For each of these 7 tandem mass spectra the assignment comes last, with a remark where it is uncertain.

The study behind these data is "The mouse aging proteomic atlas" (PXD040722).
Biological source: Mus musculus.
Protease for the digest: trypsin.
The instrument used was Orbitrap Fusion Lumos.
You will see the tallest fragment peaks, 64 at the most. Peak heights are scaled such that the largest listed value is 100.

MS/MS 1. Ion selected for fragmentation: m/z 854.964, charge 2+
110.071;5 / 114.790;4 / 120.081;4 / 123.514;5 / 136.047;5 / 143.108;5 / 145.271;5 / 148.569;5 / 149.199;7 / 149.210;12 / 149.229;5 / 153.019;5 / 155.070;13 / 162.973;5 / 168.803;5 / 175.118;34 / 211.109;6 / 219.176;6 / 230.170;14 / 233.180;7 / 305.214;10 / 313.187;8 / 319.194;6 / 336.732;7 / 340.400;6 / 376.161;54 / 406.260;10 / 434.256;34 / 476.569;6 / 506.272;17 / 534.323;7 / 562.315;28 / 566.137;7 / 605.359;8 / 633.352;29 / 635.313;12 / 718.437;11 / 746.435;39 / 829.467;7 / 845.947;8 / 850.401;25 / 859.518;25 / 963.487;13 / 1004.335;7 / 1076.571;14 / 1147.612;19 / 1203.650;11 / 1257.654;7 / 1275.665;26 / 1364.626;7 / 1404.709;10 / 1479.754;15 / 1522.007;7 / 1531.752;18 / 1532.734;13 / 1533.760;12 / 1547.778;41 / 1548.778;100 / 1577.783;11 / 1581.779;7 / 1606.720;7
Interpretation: [+304.2071]-EQALLSQELW[+31.9898]R - 90%
Elemental formula: C69[13C]7H122N18[15N]2O24 | Intensity explained: 51%
Fragment annotation: 175.12 (y1), 506.27 (y3), 635.31 (y4), 850.40 (y6), 963.49 (y7), 1076.57 (y8), 1147.61 (y9), 1275.67 (y10), 434.26 (b1), 562.32 (b2), 633.35 (b3), 746.44 (b4), 859.52 (b5), 1203.65 (b8), 376.16 (y2-NH3), 1257.65 (y10-H2O), 406.26 (a1), 534.32 (a2), 605.36 (a3), 718.44 (a4), 313.19 (internal-QAL), 305.21 (intact tag)

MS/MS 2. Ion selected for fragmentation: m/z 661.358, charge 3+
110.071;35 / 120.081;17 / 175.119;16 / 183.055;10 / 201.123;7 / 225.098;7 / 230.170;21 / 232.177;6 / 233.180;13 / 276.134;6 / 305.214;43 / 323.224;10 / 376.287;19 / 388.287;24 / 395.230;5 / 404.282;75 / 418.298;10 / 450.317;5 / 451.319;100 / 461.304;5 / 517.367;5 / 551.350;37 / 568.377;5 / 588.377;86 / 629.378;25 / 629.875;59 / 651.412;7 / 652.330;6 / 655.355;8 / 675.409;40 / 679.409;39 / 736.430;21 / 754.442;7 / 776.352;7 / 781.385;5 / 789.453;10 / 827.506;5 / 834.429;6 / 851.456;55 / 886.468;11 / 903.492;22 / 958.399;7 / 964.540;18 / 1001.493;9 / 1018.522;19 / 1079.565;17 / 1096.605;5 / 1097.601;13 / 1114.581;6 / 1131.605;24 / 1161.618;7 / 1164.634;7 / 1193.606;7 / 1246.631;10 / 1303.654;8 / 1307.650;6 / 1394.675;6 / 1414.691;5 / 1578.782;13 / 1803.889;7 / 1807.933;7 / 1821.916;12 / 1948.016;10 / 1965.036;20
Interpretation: [+304.2071]-VFQGN[+0.9840]LDNNSHK[+304.2071] - 99%
Elemental formula: C74[13C]14H138N20[15N]4O27 | Intensity explained: 71%
Fragment annotation: 451.32 (y1), 588.38 (y2), 675.41 (y3), 789.45 (y4), 395.23 (y4++), 903.49 (y5), 1018.52 (y6), 1131.61 (y7), 1246.63 (y8), 1303.65 (y9), 652.33 (y9++), 1578.78 (y11), 404.28 (b1), 551.35 (b2), 679.41 (b3), 736.43 (b4), 851.46 (b5), 964.54 (b6), 1079.57 (b7), 1193.61 (b8), 1307.65 (b9), 1394.68 (b10), 886.47 (y5-NH3), 1001.49 (y6-NH3), 1114.58 (y7-NH3), 1414.69 (y10-NH3), 781.39 (y11-NH3++), 834.43 (b5-NH3), 376.29 (a1), 651.41 (a3), 655.36 (precursor-H2O+++), 225.10 (internal-SH), 276.13 (internal-FQ), 110.07 (immonium H), 120.08 (immonium F), 305.21 (intact tag)

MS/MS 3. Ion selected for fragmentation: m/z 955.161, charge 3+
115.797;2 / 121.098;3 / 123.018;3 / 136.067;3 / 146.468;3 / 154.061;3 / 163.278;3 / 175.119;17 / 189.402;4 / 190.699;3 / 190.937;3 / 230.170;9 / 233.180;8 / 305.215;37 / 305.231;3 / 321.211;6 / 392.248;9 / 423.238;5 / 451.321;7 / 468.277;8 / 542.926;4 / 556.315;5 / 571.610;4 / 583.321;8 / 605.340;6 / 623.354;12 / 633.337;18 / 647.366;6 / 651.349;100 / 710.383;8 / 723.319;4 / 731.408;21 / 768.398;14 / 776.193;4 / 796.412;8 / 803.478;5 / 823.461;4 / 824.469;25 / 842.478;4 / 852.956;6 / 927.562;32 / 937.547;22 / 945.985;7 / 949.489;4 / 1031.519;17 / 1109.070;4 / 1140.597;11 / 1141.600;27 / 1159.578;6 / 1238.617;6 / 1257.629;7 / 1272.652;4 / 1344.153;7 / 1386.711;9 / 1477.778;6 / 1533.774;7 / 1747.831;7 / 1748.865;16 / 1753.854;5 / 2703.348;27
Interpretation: [+304.2071]-NVERW[+31.9898]QSQLGGLQGQDLSQVER - 35%; else something else - 65%
Fragment annotation: 175.12 (y1), 731.41 (y6), 1031.52 (y9), 1159.58 (y10), 1272.65 (y11), 1386.71 (y13), 1109.07 (y19++), 647.37 (b3), 803.48 (b4), 1477.78 (b9), 796.41 (b11++), 852.96 (b12++), 949.49 (precursor-NH3+++), 305.22 (intact tag)

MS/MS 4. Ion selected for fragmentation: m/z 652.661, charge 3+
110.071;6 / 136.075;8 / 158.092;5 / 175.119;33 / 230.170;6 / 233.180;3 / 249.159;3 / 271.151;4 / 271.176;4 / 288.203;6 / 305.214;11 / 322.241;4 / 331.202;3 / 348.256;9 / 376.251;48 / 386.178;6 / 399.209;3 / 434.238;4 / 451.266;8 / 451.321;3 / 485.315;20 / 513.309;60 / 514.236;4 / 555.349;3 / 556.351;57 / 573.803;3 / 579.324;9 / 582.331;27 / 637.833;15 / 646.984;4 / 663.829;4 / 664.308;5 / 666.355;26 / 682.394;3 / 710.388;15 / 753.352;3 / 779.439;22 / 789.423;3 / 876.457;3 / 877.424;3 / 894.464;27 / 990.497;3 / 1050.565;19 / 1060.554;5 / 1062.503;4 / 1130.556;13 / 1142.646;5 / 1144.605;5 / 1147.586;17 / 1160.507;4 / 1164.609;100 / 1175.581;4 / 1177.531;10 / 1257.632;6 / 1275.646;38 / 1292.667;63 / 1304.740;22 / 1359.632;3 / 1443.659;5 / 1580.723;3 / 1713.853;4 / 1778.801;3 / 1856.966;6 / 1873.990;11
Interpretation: [+304.2071]-AHC[+47.9847]QNRDLSQYIR - 40%; else something else - 60%
Fragment annotation: 175.12 (y1), 288.20 (y2), 451.27 (y3), 579.32 (y4), 666.36 (y5), 779.44 (y6), 894.46 (y7), 1050.57 (y8), 1164.61 (y9), 1292.67 (y10), 1443.66 (y11), 1580.72 (y12), 376.25 (b1), 513.31 (b2), 664.31 (b3), 1062.50 (b6), 1177.53 (b7), 753.35 (b10++), 158.09 (y1-NH3), 271.18 (y2-NH3), 434.24 (y3-NH3), 876.46 (y7-H2O), 1147.59 (y9-NH3), 573.80 (y9-H2O++), 1275.65 (y10-NH3), 637.83 (y10-H2O++), 1160.51 (b7-NH3), 1359.63 (b9-H2O), 348.26 (a1), 485.32 (a2), 646.98 (precursor-NH3+++), 271.15 (internal-NR), 386.18 (internal-NRD), 399.21 (internal-QNR), 514.24 (internal-QNRD), 110.07 (immonium H), 136.08 (immonium Y), 305.21 (intact tag)

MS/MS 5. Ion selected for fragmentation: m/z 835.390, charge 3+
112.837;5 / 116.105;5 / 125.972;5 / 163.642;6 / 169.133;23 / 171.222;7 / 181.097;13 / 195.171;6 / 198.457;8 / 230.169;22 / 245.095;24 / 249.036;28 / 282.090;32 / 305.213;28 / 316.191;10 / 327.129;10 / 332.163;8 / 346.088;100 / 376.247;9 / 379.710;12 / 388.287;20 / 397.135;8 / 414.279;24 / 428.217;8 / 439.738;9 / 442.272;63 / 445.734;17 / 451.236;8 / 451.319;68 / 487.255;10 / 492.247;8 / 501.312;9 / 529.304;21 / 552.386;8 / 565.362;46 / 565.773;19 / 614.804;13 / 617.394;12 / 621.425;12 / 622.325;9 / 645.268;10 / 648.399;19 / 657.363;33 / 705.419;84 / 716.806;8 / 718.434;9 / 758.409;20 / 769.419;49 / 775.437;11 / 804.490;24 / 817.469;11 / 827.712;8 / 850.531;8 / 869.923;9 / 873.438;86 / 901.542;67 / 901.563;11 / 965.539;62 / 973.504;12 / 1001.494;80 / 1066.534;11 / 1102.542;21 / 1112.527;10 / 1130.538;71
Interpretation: [+304.2071]-HSQTDQEP[+15.9949]M[+15.9949]C[+45.9877]PVGM[+15.9949]NK[+304.2071] - 40%; else something else - 60%
Fragment annotation: 451.32 (y1), 565.36 (y2), 769.42 (y4), 965.54 (y6), 442.27 (b1), 529.30 (b2), 657.36 (b3), 758.41 (b4), 379.71 (b4++), 873.44 (b5), 1001.49 (b6), 1130.54 (b7), 565.77 (b7++), 648.40 (y3-CH4SO), 705.42 (y4-CH4SO), 804.49 (y5-CH4SO), 901.54 (y6-CH4SO), 428.22 (b5-H2O++), 492.25 (b6-H2O++), 1112.53 (b7-H2O), 414.28 (a1), 501.31 (a2), 973.50 (a6), 1102.54 (a7), 305.21 (intact tag)

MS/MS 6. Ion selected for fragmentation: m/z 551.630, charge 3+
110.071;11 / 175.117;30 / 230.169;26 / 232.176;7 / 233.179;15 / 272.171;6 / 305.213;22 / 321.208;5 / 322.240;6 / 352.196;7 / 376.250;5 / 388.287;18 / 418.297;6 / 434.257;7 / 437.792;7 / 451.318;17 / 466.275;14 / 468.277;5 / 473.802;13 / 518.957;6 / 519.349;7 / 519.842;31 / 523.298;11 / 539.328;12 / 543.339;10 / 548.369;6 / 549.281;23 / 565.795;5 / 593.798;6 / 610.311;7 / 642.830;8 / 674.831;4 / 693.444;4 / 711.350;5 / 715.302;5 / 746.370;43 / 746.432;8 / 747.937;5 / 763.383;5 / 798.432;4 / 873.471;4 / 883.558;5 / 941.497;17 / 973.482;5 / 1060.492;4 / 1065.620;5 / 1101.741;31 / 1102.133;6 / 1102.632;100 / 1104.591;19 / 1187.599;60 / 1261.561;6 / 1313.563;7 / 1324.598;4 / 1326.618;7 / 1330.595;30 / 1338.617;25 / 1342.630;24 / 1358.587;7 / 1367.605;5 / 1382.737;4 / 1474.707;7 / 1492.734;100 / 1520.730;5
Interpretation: [+304.2071]-EDC[+45.9877]K[+304.2071]GPPPR - 90%
Fragment annotation: 175.12 (y1), 272.17 (y2), 466.28 (y4), 523.30 (y5), 1104.59 (y7), 610.31 (y8++), 434.26 (b1), 549.28 (b2), 565.80 (b4++), 1187.60 (b5), 642.83 (b6++), 352.20 (y3-NH3), 305.21 (intact tag)

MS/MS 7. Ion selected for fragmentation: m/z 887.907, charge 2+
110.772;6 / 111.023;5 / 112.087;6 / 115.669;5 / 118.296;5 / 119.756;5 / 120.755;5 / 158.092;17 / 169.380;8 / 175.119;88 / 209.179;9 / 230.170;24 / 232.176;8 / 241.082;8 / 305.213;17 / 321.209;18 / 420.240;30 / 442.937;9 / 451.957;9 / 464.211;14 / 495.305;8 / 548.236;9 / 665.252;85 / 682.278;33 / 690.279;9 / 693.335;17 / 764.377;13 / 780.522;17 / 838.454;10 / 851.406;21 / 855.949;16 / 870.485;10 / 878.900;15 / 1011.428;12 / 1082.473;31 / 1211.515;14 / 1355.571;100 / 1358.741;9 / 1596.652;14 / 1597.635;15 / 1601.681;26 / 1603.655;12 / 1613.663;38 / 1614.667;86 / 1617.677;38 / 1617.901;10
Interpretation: [+304.2071]-DGSEASLEW[+31.9898]SSDR - 90%
Elemental formula: C66[13C]7H112N18[15N]2O31 | Intensity explained: 54%
Fragment annotation: 175.12 (y1), 464.21 (y4), 682.28 (y5), 1011.43 (y8), 1082.47 (y9), 1211.52 (y10), 1355.57 (y12), 420.24 (b1), 693.34 (b4), 764.38 (b5), 851.41 (b6), 158.09 (y1-NH3), 665.25 (y5-NH3), 878.90 (precursor-H2O++), 548.24 (internal-SLEW[+31.9898]), 112.09 (immonium R-NH3), 305.21 (intact tag)